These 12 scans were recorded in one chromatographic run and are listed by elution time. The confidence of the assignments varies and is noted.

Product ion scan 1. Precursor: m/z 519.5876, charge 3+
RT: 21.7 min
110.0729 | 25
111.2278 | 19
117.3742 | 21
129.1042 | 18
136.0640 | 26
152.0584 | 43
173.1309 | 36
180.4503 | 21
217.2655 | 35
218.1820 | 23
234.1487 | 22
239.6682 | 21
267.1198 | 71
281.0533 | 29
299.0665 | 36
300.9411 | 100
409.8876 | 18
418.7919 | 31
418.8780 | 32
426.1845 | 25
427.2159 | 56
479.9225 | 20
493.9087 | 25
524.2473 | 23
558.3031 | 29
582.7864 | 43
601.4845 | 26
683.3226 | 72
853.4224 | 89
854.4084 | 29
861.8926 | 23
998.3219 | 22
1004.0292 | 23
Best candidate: no reliable match
Measured neutral mass: 1555.741 Da

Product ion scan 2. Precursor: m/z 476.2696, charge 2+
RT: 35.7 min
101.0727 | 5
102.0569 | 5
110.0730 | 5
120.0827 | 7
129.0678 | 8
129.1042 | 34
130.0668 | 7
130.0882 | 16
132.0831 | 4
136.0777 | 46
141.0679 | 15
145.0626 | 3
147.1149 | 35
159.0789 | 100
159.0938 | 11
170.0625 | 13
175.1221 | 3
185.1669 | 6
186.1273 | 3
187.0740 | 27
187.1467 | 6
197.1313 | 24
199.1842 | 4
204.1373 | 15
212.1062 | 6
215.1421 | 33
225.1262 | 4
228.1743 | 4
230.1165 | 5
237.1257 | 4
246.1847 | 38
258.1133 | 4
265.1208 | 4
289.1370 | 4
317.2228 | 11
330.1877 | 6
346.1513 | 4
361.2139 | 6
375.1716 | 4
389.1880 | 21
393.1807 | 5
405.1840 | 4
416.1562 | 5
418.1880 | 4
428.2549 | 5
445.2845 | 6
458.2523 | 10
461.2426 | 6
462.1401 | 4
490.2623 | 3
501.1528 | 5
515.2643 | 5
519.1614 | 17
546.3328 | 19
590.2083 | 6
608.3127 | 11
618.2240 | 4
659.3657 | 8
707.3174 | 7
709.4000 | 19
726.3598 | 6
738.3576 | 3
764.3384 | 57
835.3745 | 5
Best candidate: EIYTQIGK, secure
Modifications: none | Calculated monoisotopic mass: 950.5073 Da | Explained intensity: 34% | Bonds covered: 6 of 7 | Protein match: Branched-chain amino acid dehydrogenase (bcd, A0A1D2KIR8) | Measured neutral mass: 950.525 Da
Ions assigned: 147.1149 -> y(1) | 204.1373 -> y(2) | 317.2228 -> y(3) | 445.2845 -> y(4) | 546.3328 -> y(5) | 709.4000 -> y(6) | 129.1042 -> y(1)-18 | 130.0882 -> y(1)-17 | 186.1273 -> y(2)-18 | 428.2549 -> y(4)-17 | 225.1262 -> b(2)-18 | 102.0569 -> a(1) | 215.1421 -> a(2) | 375.1716 -> int YTQ-18 | 393.1807 -> int YTQ | 101.0727 -> immonium Q | 136.0777 -> immonium Y

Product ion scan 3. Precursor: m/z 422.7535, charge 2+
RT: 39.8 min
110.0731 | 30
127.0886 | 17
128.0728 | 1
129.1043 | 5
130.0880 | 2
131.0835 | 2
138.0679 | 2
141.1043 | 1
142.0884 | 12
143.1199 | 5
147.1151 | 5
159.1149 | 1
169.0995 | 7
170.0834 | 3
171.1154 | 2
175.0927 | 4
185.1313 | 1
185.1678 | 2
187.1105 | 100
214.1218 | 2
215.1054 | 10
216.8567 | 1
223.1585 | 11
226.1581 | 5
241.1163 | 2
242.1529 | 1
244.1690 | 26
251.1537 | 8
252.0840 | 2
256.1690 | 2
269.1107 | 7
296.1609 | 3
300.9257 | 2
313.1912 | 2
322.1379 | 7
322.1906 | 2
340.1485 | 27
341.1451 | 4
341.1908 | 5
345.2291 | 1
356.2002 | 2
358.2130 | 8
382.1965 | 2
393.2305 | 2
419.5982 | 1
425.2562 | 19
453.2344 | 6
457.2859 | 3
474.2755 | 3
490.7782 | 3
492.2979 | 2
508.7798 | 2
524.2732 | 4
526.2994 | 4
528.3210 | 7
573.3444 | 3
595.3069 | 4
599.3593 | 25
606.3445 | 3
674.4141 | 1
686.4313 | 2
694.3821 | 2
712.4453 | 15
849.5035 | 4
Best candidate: SALVEGLR, uncertain; else MAIQRPK with an M+1 precursor, outside chance
Another sequence also explains some of the peaks.
Measured neutral mass: 843.492 Da
Ions assigned (best match): 345.2291 -> y(3) | 474.2755 -> y(4) | 573.3444 -> y(5) | 686.4313 -> y(6) | 131.0835 -> a(2) | 244.1690 -> a(3)

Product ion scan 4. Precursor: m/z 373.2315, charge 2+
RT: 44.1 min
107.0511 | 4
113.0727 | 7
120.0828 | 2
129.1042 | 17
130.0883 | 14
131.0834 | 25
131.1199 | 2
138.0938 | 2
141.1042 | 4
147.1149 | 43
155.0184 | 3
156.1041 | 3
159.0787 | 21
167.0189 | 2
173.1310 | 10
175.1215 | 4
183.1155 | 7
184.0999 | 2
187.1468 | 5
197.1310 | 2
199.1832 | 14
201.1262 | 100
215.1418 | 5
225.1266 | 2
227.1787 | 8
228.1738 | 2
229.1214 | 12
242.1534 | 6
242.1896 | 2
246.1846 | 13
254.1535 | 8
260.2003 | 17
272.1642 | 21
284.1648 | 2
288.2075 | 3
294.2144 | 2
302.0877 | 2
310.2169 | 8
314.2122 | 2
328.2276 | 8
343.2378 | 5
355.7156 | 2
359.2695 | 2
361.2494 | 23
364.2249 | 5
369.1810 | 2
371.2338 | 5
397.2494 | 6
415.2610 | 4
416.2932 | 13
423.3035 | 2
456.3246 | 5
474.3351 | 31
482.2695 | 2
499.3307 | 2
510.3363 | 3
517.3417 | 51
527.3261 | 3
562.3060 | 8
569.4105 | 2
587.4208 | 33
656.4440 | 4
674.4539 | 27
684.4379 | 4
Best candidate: DLTGLVK, probable
Modifications: none | Calculated monoisotopic mass: 744.4382 Da | Explained intensity: 47% | Bonds covered: 5 of 6 | Protein match: Protoheme IX farnesyltransferase (ctaB, A0A1D2K4I8) | Measured neutral mass: 744.448 Da
Ions assigned: 147.1149 -> y(1) | 246.1846 -> y(2) | 359.2695 -> y(3) | 416.2932 -> y(4) | 517.3417 -> y(5) | 229.1214 -> b(2) | 129.1042 -> y(1)-18 | 130.0883 -> y(1)-17 | 228.1738 -> y(2)-18 | 499.3307 -> y(5)-18 | 369.1810 -> b(4)-18 | 482.2695 -> b(5)-18 | 201.1262 -> a(2) | 364.2249 -> precursor-18(2+) | 254.1535 -> int LTG-18 | 272.1642 -> int LTG | 371.2338 -> int TGLV

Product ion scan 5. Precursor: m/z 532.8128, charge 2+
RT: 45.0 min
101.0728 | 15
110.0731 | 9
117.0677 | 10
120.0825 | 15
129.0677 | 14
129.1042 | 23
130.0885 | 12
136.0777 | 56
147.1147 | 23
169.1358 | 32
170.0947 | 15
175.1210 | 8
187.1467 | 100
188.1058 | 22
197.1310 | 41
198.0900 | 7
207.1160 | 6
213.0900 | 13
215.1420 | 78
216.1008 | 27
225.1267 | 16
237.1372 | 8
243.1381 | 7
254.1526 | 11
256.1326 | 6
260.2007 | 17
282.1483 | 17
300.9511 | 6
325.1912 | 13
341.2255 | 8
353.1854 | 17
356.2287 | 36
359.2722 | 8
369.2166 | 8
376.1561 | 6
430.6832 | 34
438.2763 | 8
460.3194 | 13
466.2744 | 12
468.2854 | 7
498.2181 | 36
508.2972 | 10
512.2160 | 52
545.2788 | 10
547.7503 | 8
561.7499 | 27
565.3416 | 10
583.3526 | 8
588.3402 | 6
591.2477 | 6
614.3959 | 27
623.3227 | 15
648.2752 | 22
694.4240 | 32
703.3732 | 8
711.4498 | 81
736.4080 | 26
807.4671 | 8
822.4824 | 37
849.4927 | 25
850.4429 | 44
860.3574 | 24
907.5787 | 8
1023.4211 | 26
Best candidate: EIGAYATVLK, secure
Modifications: none | Calculated monoisotopic mass: 1063.5914 Da | Explained intensity: 27% | Bonds covered: 7 of 9 | Protein match: Probable butyrate kinase (buk, A0A2X0QIZ3) | Measured neutral mass: 1063.611 Da
Ions assigned: 147.1147 -> y(1) | 260.2007 -> y(2) | 359.2722 -> y(3) | 460.3194 -> y(4) | 694.4240 -> y(6) | 822.4824 -> y(8) | 468.2854 -> y(9)(2+) | 243.1381 -> b(2) | 129.1042 -> y(1)-18 | 130.0885 -> y(1)-17 | 225.1267 -> b(2)-18 | 282.1483 -> b(3)-18 | 353.1854 -> b(4)-18 | 215.1420 -> a(2) | 136.0777 -> immonium Y
Likely co-fragmented peptide: GMHGHGAPDYVVPVPPGTIVK/4 at m/z 532.79, with 614.3959 -> y(6) | 648.2752 -> b(7) | 711.4498 -> y(7) | 860.3574 -> b(9) | 907.5787 -> y(9) | 1023.4211 -> b(10)

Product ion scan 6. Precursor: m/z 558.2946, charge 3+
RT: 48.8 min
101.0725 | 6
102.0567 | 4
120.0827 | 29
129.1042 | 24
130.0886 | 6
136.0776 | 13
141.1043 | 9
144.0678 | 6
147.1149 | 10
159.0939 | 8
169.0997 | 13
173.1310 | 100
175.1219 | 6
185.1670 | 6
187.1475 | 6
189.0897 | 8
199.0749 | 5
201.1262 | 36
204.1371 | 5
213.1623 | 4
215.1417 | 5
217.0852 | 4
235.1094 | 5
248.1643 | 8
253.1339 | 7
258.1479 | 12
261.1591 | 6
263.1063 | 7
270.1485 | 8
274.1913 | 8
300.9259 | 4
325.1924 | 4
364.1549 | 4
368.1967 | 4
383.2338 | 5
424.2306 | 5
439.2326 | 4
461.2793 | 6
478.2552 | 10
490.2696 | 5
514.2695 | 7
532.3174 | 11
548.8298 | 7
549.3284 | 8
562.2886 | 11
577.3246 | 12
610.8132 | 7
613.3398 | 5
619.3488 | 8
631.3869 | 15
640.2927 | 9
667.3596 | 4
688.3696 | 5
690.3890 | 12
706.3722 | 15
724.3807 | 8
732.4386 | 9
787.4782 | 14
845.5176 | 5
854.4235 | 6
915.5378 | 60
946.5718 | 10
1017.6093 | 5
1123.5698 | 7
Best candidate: YKNVFDSLEVTETK, probable
Modifications: none | Calculated monoisotopic mass: 1671.8356 Da | Explained intensity: 20% | Bonds covered: 6 of 13 | Protein match: Penicillin-binding transpeptidase domain-containing protein (CNY62_03105, A0A1D2LX13) | Measured neutral mass: 1671.862 Da
Ions assigned: 147.1149 -> y(1) | 248.1643 -> y(2) | 478.2552 -> y(4) | 577.3246 -> y(5) | 706.3722 -> y(6) | 854.4235 -> b(7) | 129.1042 -> y(1)-18 | 130.0886 -> y(1)-17 | 102.0567 -> immonium E | 120.0827 -> immonium F | 136.0776 -> immonium Y

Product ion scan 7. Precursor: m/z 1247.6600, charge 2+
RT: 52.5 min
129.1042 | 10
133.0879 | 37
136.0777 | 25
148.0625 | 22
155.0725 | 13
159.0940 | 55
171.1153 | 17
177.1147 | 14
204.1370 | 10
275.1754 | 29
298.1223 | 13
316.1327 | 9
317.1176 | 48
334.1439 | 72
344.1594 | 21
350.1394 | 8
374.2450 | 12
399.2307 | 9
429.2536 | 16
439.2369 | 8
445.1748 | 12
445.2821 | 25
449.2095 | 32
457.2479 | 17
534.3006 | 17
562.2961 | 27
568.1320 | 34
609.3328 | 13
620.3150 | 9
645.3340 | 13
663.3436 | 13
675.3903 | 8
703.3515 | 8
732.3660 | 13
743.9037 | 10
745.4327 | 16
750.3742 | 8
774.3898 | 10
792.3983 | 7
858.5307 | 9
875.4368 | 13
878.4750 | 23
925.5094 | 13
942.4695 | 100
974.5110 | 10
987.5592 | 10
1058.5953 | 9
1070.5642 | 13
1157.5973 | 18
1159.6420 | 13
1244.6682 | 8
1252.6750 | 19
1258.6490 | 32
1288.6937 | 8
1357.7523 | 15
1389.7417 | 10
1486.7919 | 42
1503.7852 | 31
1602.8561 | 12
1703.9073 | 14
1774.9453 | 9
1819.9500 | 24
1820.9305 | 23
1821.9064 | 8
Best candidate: no reliable match
Measured neutral mass: 2493.305 Da

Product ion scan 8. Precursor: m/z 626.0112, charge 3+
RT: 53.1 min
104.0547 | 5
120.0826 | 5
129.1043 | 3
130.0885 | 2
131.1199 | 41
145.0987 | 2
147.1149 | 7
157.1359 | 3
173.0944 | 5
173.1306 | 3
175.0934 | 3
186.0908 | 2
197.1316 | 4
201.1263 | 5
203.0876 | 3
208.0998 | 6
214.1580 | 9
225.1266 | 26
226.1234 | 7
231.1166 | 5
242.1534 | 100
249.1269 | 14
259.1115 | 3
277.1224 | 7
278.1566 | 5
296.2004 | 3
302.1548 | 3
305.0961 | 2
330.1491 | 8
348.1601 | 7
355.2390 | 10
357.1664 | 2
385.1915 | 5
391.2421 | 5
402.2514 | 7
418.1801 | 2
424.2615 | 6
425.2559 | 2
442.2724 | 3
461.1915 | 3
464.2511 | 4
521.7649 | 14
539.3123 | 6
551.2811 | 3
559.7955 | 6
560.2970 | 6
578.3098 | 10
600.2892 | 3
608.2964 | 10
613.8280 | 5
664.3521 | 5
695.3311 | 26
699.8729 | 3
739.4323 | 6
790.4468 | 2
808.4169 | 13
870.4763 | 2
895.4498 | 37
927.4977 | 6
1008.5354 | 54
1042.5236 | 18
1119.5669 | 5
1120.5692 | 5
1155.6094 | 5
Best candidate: none found
Measured neutral mass: 1875.012 Da

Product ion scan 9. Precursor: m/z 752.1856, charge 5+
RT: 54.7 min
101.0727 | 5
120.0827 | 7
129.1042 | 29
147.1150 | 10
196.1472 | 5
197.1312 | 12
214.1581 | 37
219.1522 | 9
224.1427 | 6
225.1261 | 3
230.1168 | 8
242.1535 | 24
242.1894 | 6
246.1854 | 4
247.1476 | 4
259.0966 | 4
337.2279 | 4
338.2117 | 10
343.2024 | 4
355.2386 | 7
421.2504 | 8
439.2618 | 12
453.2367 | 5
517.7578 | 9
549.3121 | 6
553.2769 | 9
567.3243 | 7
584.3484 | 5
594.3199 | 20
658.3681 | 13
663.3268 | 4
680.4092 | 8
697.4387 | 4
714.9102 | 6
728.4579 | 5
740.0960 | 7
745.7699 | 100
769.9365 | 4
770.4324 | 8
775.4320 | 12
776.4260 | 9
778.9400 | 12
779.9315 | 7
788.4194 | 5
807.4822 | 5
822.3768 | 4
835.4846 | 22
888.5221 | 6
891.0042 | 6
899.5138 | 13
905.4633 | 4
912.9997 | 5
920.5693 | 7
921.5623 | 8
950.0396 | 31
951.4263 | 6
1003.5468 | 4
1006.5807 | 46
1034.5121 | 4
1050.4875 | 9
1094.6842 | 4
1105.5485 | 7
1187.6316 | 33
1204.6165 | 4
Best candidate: unidentified
Measured neutral mass: 3755.892 Da

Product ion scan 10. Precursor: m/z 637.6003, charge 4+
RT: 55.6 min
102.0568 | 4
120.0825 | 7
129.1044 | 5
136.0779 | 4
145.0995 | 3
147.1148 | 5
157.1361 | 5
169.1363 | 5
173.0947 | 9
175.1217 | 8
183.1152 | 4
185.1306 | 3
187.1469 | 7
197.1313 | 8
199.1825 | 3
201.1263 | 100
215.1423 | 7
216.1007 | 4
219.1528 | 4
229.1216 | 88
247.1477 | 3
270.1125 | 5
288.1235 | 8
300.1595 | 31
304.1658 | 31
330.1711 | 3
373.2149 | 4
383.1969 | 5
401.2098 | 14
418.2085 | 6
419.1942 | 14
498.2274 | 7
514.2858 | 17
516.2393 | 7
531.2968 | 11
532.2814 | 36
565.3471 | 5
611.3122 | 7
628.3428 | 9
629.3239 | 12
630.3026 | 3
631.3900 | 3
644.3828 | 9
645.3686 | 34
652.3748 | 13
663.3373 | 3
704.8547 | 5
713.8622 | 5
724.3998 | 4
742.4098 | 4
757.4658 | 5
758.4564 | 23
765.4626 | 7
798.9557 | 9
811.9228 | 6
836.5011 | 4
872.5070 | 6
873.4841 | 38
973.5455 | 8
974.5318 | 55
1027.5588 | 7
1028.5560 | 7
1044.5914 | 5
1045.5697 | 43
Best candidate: TLVFGHKNPDTDTITAALSYAALK, probable
Modifications: none | Calculated monoisotopic mass: 2546.3381 Da | Explained intensity: 11% | Bonds covered: 8 of 23 | Measured neutral mass: 2546.372 Da
Ions assigned: 147.1148 -> y(1) | 565.3471 -> y(5) | 652.3748 -> y(6) | 765.4626 -> y(7) | 836.5011 -> y(8) | 215.1423 -> b(2) | 663.3373 -> b(12)(2+) | 713.8622 -> b(13)(2+) | 129.1044 -> y(1)-18 | 197.1313 -> b(2)-18 | 704.8547 -> b(13)-18(2+) | 811.9228 -> b(15)-18(2+) | 187.1469 -> a(2) | 120.0825 -> immonium F | 136.0779 -> immonium Y
Likely co-fragmented peptide: DLATDLIINER/2 at m/z 636.85, with 175.1217 -> y(1) | 229.1216 -> b(2) | 300.1595 -> b(3) | 304.1658 -> y(2) | 401.2098 -> b(4) | 418.2085 -> y(3) | 516.2393 -> b(5) | 531.2968 -> y(4) | 629.3239 -> b(6) | 644.3828 -> y(5) | 742.4098 -> b(7) | 757.4658 -> y(6) | 973.5455 -> y(8)

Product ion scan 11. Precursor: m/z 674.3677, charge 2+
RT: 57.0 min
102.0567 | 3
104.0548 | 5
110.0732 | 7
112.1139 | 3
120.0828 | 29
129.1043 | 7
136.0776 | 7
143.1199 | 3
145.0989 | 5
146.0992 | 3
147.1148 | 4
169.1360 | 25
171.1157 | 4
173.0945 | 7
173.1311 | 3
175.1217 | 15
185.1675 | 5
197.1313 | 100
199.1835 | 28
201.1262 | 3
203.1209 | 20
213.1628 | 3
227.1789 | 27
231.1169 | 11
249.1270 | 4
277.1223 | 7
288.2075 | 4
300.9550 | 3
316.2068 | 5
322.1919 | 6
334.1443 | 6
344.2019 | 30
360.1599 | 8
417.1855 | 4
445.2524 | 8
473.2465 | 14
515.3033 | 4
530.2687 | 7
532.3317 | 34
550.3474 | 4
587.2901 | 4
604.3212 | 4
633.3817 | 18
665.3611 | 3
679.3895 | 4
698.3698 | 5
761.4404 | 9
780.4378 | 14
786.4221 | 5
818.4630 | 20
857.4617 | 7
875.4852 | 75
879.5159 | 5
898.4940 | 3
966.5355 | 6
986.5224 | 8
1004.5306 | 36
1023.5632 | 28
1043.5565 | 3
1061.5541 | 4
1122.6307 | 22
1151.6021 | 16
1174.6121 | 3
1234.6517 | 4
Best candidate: no reliable match
Measured neutral mass: 1346.721 Da

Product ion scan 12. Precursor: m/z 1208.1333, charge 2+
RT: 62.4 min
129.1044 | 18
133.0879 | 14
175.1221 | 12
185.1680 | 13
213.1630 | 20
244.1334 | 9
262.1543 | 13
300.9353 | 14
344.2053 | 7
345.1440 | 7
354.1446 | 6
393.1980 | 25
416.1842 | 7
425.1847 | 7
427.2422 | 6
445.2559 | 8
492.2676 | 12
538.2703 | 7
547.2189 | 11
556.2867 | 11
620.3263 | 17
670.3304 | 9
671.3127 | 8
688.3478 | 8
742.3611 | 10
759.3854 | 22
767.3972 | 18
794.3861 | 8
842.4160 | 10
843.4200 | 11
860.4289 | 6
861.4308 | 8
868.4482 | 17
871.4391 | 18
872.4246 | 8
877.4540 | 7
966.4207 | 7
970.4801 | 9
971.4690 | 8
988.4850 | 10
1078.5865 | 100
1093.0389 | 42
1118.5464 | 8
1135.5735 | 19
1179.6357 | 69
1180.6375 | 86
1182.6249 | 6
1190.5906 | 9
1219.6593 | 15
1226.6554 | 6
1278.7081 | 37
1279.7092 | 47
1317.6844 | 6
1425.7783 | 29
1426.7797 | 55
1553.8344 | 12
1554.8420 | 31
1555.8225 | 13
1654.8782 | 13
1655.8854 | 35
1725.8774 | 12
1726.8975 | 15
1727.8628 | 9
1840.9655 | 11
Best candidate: unidentified
Measured neutral mass: 2414.252 Da

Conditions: Sample conditions: material: bacterial cells; medium: meat simulation medium; time: exponential growth phase. Proteolysis was carried out with trypsin. Instrument: Q Exactive HF-X, HCD.